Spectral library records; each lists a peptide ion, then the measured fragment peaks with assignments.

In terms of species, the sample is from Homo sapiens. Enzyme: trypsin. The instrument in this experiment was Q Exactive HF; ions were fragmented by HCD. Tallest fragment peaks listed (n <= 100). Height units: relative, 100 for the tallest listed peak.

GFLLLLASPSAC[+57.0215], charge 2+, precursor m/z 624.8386
m/z:120.081 ab:29.7 label:F immonium
m/z:129.102 ab:13.7
m/z:130.086 ab:6.8
m/z:133.043 ab:14.2 label:C(cam) immonium
m/z:133.065 ab:6.0
m/z:133.086 ab:9.0
m/z:136.076 ab:7.0
m/z:140.143 ab:4.8
m/z:147.113 ab:8.1
m/z:149.045 ab:7.2
m/z:153.055 ab:6.9
m/z:157.097 ab:7.7
m/z:162.022 ab:12.3
m/z:167.055 ab:14.1
m/z:167.082 ab:4.6
m/z:175.119 ab:5.0
m/z:177.102 ab:12.7 label:a2
m/z:177.111 ab:3.0
m/z:178.053 ab:9.0
m/z:179.048 ab:81.7 label:y1
m/z:185.092 ab:15.6
m/z:185.165 ab:3.0
m/z:199.181 ab:6.9
m/z:201.124 ab:3.2
m/z:205.097 ab:27.4 label:b2
m/z:210.025 ab:8.0
m/z:217.105 ab:5.1
m/z:219.175 ab:3.3
m/z:221.084 ab:19.5
m/z:225.043 ab:33.9
m/z:227.022 ab:4.4
m/z:227.175 ab:14.1
m/z:238.119 ab:14.5 label:ASP-H2O internal
m/z:239.095 ab:56.8
m/z:244.166 ab:3.2
m/z:250.071 ab:2.9
m/z:250.086 ab:46.3 label:y2
m/z:254.113 ab:9.8 label:SPS-H2O internal
m/z:256.129 ab:13.0 label:ASP internal
m/z:261.131 ab:13.0
m/z:261.160 ab:3.7
m/z:272.124 ab:8.7 label:SPS internal
m/z:273.159 ab:14.6
m/z:276.134 ab:3.5
m/z:284.197 ab:3.5
m/z:295.103 ab:23.4
m/z:295.237 ab:3.9
m/z:299.061 ab:22.5
m/z:304.019 ab:9.7
m/z:305.156 ab:16.0
m/z:307.140 ab:2.9
m/z:313.113 ab:8.5
m/z:315.166 ab:3.3
m/z:318.160 ab:3.1
m/z:318.181 ab:64.8 label:b3
m/z:319.107 ab:4.3 label:y3-H2O
m/z:325.151 ab:16.2
m/z:329.222 ab:5.2
m/z:337.118 ab:8.8 label:y3
m/z:340.259 ab:5.3 label:LLL internal
m/z:343.161 ab:12.9 label:ASPS internal
m/z:344.198 ab:3.5
m/z:349.183 ab:15.7
m/z:361.223 ab:3.6
m/z:369.122 ab:13.4
m/z:386.243 ab:12.5
m/z:389.218 ab:6.5
m/z:393.209 ab:16.6
m/z:396.188 ab:7.0
m/z:403.271 ab:14.9 label:a4
m/z:411.295 ab:3.4 label:LLLA internal
m/z:414.199 ab:3.6
m/z:416.160 ab:5.5 label:y4-H2O
m/z:431.265 ab:27.5 label:b4
m/z:434.170 ab:100.0 label:y4
m/z:437.235 ab:10.0
m/z:442.307 ab:5.1
m/z:457.281 ab:7.4
m/z:471.333 ab:4.3
m/z:474.308 ab:5.2
m/z:481.259 ab:5.3
m/z:499.328 ab:11.1
m/z:502.302 ab:11.2
m/z:503.191 ab:5.5 label:y5-H2O
m/z:509.273 ab:3.7
m/z:516.356 ab:10.9 label:a5
m/z:518.299 ab:3.6
m/z:521.203 ab:43.6 label:y5
m/z:527.283 ab:4.3
m/z:544.352 ab:16.4 label:b5
m/z:570.365 ab:7.5
m/z:587.394 ab:6.6
m/z:592.239 ab:4.9 label:y6
m/z:612.331 ab:3.4
m/z:615.387 ab:9.4
m/z:629.437 ab:3.9
m/z:700.382 ab:3.2
m/z:702.419 ab:3.4
m/z:705.320 ab:5.0 label:y7
m/z:728.467 ab:3.0 label:b7
Probability: 0.99

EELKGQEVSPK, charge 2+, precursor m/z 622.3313
m/z:120.081 ab:7.1
m/z:129.102 ab:100.0 label:y1-H2O
m/z:130.086 ab:8.1 label:y1-NH3
m/z:136.076 ab:1.8
m/z:147.113 ab:18.0 label:y1
m/z:157.097 ab:2.2 label:SP-CO internal
m/z:167.082 ab:1.3 label:SP-H2O internal
m/z:171.113 ab:1.6
m/z:175.119 ab:2.3
m/z:178.053 ab:7.3
m/z:185.092 ab:2.8 label:SP internal
m/z:186.088 ab:2.4 label:GQ internal
m/z:186.124 ab:1.2 label:KG internal
m/z:195.077 ab:3.4
m/z:197.164 ab:1.4
m/z:203.139 ab:1.2
m/z:210.025 ab:21.7
m/z:212.021 ab:3.4
m/z:213.087 ab:3.5
m/z:215.139 ab:1.4
m/z:225.098 ab:1.7
m/z:226.119 ab:3.3
m/z:226.155 ab:14.0 label:y2-H2O
m/z:227.139 ab:1.4 label:y2-NH3
m/z:231.098 ab:15.9 label:a2
m/z:241.082 ab:13.0 label:b2-H2O
m/z:242.186 ab:16.9 label:LK internal
m/z:244.129 ab:2.7
m/z:244.166 ab:66.7 label:y2
m/z:259.092 ab:42.2 label:b2
m/z:261.156 ab:4.2
m/z:276.171 ab:1.5
m/z:313.187 ab:2.6 label:y3-H2O
m/z:315.130 ab:4.4 label:GQE internal
m/z:326.171 ab:2.2
m/z:331.198 ab:32.3 label:y3
m/z:354.166 ab:3.8 label:b3-H2O
m/z:372.176 ab:4.5 label:b3
m/z:391.197 ab:1.6
m/z:409.725 ab:1.6
m/z:410.727 ab:1.9
m/z:412.256 ab:2.4 label:y4-H2O
m/z:414.199 ab:2.8 label:GQEV internal
m/z:415.868 ab:2.3
m/z:428.233 ab:2.8 label:y8-NH3²⁺
m/z:430.266 ab:11.1 label:y4
m/z:432.261 ab:1.3
m/z:436.746 ab:18.9 label:y8²⁺
m/z:443.224 ab:1.6 label:KGQE internal
m/z:452.899 ab:1.5
m/z:482.260 ab:1.5 label:b4-H2O
m/z:491.745 ab:1.5 label:b9-H2O²⁺
m/z:493.288 ab:25.7 label:y9²⁺
m/z:501.230 ab:4.2
m/z:521.273 ab:1.7
m/z:539.283 ab:3.5 label:b5-H2O
m/z:541.299 ab:1.4 label:y5-H2O
m/z:542.294 ab:4.4
m/z:544.346 ab:1.7
m/z:548.271 ab:1.8
m/z:548.806 ab:6.0 label:y10-H2O²⁺
m/z:556.308 ab:2.1
m/z:557.293 ab:1.7 label:b5
m/z:557.808 ab:3.7 label:y10²⁺
m/z:559.309 ab:6.2 label:y5
m/z:604.320 ab:5.8
m/z:611.314 ab:2.4
m/z:612.294 ab:1.5
m/z:613.325 ab:62.5 label:p-H2O²⁺
m/z:616.296 ab:1.3
m/z:629.325 ab:6.6
m/z:655.377 ab:2.6
m/z:667.341 ab:2.8 label:b6-H2O
m/z:685.350 ab:2.1 label:b6
m/z:687.367 ab:5.3 label:y6
m/z:699.234 ab:1.2
m/z:726.380 ab:3.7 label:y7-H2O
m/z:727.365 ab:2.1 label:y7-NH3
m/z:739.325 ab:2.1
m/z:742.409 ab:3.6
m/z:744.388 ab:72.1 label:y7
m/z:796.382 ab:3.4 label:b7-H2O
m/z:798.369 ab:2.7
m/z:814.393 ab:4.0 label:b7
m/z:822.416 ab:1.4
m/z:852.409 ab:1.8
m/z:854.476 ab:1.6 label:y8-H2O
m/z:855.465 ab:1.2 label:y8-NH3
m/z:857.907 ab:1.7
m/z:867.458 ab:1.3
m/z:869.337 ab:1.5
m/z:872.484 ab:26.2 label:y8
m/z:895.452 ab:2.7 label:b8-H2O
m/z:913.463 ab:2.4 label:b8
m/z:964.474 ab:2.0
m/z:967.438 ab:4.6
m/z:982.491 ab:4.2 label:b9-H2O
m/z:985.568 ab:11.5 label:y9
m/z:1000.495 ab:4.8 label:b9
m/z:1114.477 ab:2.1
Probability: 0.99

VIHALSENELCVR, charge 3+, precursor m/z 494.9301
m/z:120.081 ab:50.9
m/z:129.066 ab:3.1
m/z:129.102 ab:45.7
m/z:130.065 ab:3.6
m/z:130.086 ab:19.3
m/z:136.076 ab:19.9
m/z:143.118 ab:3.1
m/z:147.113 ab:44.7
m/z:157.133 ab:3.7
m/z:158.092 ab:9.5 label:y1-NH3
m/z:160.043 ab:2.9
m/z:165.102 ab:3.7
m/z:166.061 ab:4.2
m/z:170.060 ab:3.0
m/z:173.092 ab:6.6
m/z:175.119 ab:38.3 label:y1
m/z:178.053 ab:15.3
m/z:183.113 ab:3.8
m/z:185.165 ab:19.9 label:a2
m/z:189.087 ab:3.0
m/z:191.118 ab:3.8
m/z:197.128 ab:6.5
m/z:199.071 ab:4.9
m/z:199.180 ab:9.8
m/z:201.087 ab:25.6
m/z:201.123 ab:4.2
m/z:207.088 ab:3.4
m/z:209.103 ab:10.5
m/z:210.025 ab:14.3
m/z:212.021 ab:4.4
m/z:213.160 ab:11.7 label:b2
m/z:215.139 ab:3.9
m/z:216.097 ab:3.5
m/z:217.082 ab:5.4
m/z:219.113 ab:7.9
m/z:220.926 ab:4.7
m/z:226.082 ab:8.4
m/z:226.118 ab:2.9
m/z:227.175 ab:3.3
m/z:235.083 ab:17.3
m/z:237.135 ab:3.4
m/z:244.093 ab:4.6
m/z:249.159 ab:4.4
m/z:251.150 ab:4.2
m/z:253.676 ab:3.4
m/z:257.161 ab:3.9 label:y2-NH3
m/z:263.139 ab:28.7
m/z:268.165 ab:5.8
m/z:269.588 ab:3.1
m/z:272.135 ab:3.1
m/z:272.173 ab:4.9
m/z:274.187 ab:16.4 label:y2
m/z:276.135 ab:6.9
m/z:276.171 ab:11.4
m/z:277.155 ab:2.9
m/z:282.181 ab:5.0
m/z:284.056 ab:4.9
m/z:294.181 ab:100.0
m/z:304.006 ab:5.1
m/z:304.177 ab:3.8
m/z:312.135 ab:4.9
m/z:322.188 ab:8.3 label:IHA internal
m/z:348.156 ab:4.1
m/z:350.182 ab:5.2
m/z:350.219 ab:21.1 label:b3
m/z:360.170 ab:7.2 label:y3-NH3
m/z:375.181 ab:7.1
m/z:377.196 ab:75.1 label:y3
m/z:382.150 ab:9.0
m/z:391.207 ab:5.6
m/z:393.260 ab:3.0 label:a4
m/z:405.213 ab:7.7
m/z:410.201 ab:5.0
m/z:421.256 ab:26.7 label:b4
m/z:423.223 ab:3.8
m/z:477.238 ab:6.8
m/z:477.825 ab:4.4
m/z:488.266 ab:3.1
m/z:490.281 ab:44.6 label:y4
m/z:504.294 ab:2.8
m/z:528.743 ab:3.3
m/z:534.340 ab:15.7 label:b5
m/z:566.274 ab:3.2
m/z:573.268 ab:5.4
m/z:579.336 ab:4.0
m/z:585.284 ab:2.9
m/z:601.313 ab:6.1 label:y5-H2O
m/z:603.361 ab:7.1 label:b6-H2O
m/z:607.345 ab:3.0
m/z:619.323 ab:14.4 label:y5
m/z:621.372 ab:6.8 label:b6
m/z:716.340 ab:4.6 label:y6-NH3
m/z:732.403 ab:8.6 label:b7-H2O
m/z:733.359 ab:8.0 label:y6
m/z:750.415 ab:5.4 label:b7
m/z:762.363 ab:8.4
m/z:795.410 ab:6.4
m/z:864.458 ab:7.5 label:b8
m/z:976.476 ab:3.1 label:b9-NH3
m/z:993.500 ab:3.7 label:b9
Probability: 0.99

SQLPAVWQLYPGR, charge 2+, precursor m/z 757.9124
m/z:120.081 ab:4.1
m/z:129.102 ab:4.6
m/z:130.065 ab:2.9
m/z:130.086 ab:4.4
m/z:131.845 ab:3.3
m/z:131.956 ab:1.8
m/z:136.076 ab:3.5 label:Y immonium
m/z:141.102 ab:5.5 label:PA-CO internal
m/z:147.113 ab:5.6
m/z:149.045 ab:1.9
m/z:159.092 ab:4.3 label:W immonium
m/z:159.113 ab:3.6
m/z:164.034 ab:1.3
m/z:167.055 ab:3.7
m/z:169.097 ab:17.4 label:PA internal
m/z:175.119 ab:6.2 label:y1
m/z:178.053 ab:2.7
m/z:181.061 ab:10.0
m/z:183.150 ab:1.3 label:LP-CO internal
m/z:185.092 ab:1.5
m/z:185.165 ab:2.1
m/z:187.108 ab:1.7
m/z:187.144 ab:1.2
m/z:188.103 ab:3.0 label:a2
m/z:195.088 ab:1.2
m/z:197.128 ab:1.2
m/z:198.087 ab:2.3 label:b2-H2O
m/z:199.071 ab:7.6 label:b2-NH3
m/z:199.181 ab:4.4
m/z:201.123 ab:1.3
m/z:203.103 ab:1.7
m/z:210.025 ab:3.9
m/z:211.119 ab:1.2
m/z:211.144 ab:2.0 label:LP internal
m/z:216.098 ab:100.0 label:b2
m/z:221.084 ab:1.4
m/z:225.043 ab:2.7
m/z:227.175 ab:2.2
m/z:232.140 ab:1.4 label:y2
m/z:239.095 ab:4.3
m/z:239.114 ab:2.1
m/z:240.170 ab:2.0
m/z:249.160 ab:1.5 label:LY-CO internal
m/z:260.197 ab:2.4
m/z:268.165 ab:13.8 label:PAV internal
m/z:277.155 ab:3.4 label:LY internal
m/z:281.051 ab:1.6
m/z:282.181 ab:2.7 label:LPA internal
m/z:284.160 ab:1.4
m/z:286.155 ab:1.7 label:VW internal
m/z:299.061 ab:17.1
m/z:304.016 ab:1.7
m/z:311.172 ab:1.1 label:b3-H2O
m/z:312.169 ab:3.0 label:y3-NH3
m/z:315.146 ab:2.3 label:WQ internal
m/z:329.193 ab:26.8 label:y3
m/z:341.018 ab:1.4
m/z:345.105 ab:1.4
m/z:353.255 ab:1.6
m/z:355.069 ab:4.1
m/z:359.028 ab:9.4
m/z:373.280 ab:1.8
m/z:381.250 ab:2.2 label:LPAV internal
m/z:414.214 ab:1.2 label:VWQ internal
m/z:415.036 ab:6.1
m/z:425.240 ab:1.1
m/z:426.251 ab:1.7
m/z:428.228 ab:2.2 label:WQL internal
m/z:429.089 ab:3.4
m/z:447.254 ab:1.5
m/z:454.244 ab:2.9 label:PAVW internal
m/z:465.282 ab:1.8
m/z:483.257 ab:1.6
m/z:492.256 ab:17.3 label:y4
m/z:497.271 ab:1.4 label:b5
m/z:503.108 ab:1.3
m/z:568.345 ab:1.1 label:a6
m/z:582.304 ab:3.9 label:PAVWQ internal
m/z:593.822 ab:15.6 label:y10²⁺
m/z:596.340 ab:3.4 label:b6
m/z:605.340 ab:12.8 label:y5
m/z:650.364 ab:3.4 label:y11²⁺
m/z:690.358 ab:1.2
m/z:695.387 ab:4.6 label:PAVWQL internal
m/z:715.389 ab:1.4
m/z:716.371 ab:2.3 label:y6-NH3
m/z:729.423 ab:1.8
m/z:733.398 ab:14.9 label:y6
m/z:736.070 ab:1.1
m/z:777.389 ab:1.2
m/z:849.471 ab:4.0
m/z:858.450 ab:3.6
m/z:919.478 ab:36.0 label:y7
m/z:962.500 ab:1.4
m/z:963.506 ab:1.6
m/z:1018.546 ab:11.9 label:y8
m/z:1089.583 ab:9.0 label:y9
m/z:1169.610 ab:1.4
m/z:1186.636 ab:81.8
m/z:1299.720 ab:9.1 label:y11
Probability: 0.99